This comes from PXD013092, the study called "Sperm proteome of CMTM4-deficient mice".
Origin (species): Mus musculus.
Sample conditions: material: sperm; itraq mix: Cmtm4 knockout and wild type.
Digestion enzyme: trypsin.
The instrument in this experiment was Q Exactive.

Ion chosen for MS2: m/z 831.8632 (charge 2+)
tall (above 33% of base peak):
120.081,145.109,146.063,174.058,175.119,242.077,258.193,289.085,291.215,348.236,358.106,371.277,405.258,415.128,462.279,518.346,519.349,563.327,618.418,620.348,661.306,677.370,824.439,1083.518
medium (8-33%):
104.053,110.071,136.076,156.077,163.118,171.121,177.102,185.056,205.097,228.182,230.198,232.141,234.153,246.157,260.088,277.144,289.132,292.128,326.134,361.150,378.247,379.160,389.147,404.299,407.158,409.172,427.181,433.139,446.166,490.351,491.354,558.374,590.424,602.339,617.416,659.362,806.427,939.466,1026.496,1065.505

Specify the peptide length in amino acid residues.
A total of 16 residues.

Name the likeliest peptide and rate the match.
- [+42.0106]-MDSGFGSDFGGTGGGK[+144.1021] (0.99)

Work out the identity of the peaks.
291.22 y1; 348.24 y2; 405.26 y3; 462.28 y4; 563.33 y5; 620.35 y6; 677.37 y7; 824.44 y8; 939.47 y9; 1026.50 y10; 1083.52 y11; 174.06 b1; 289.09 b2; 433.14 b4; 602.34 y6-H2O; 659.36 y7-H2O; 806.43 y8-H2O; 1065.51 y11-H2O; 358.11 b3-H2O; 415.13 b4-H2O; 146.06 a1; 177.10 internal-GF-CO; 205.10 internal-GF; 242.08 internal-DSG-H2O; 260.09 internal-DSG; 292.13 internal-SGF; 407.16 internal-DSGF; 104.05 Imm-M; 120.08 Imm-F; 145.11 intact tag

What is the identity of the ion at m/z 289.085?
It is b2 at m/z 289.085: the first 2 residues (MD), charge 1+.

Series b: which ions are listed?
b1, b2 and b4.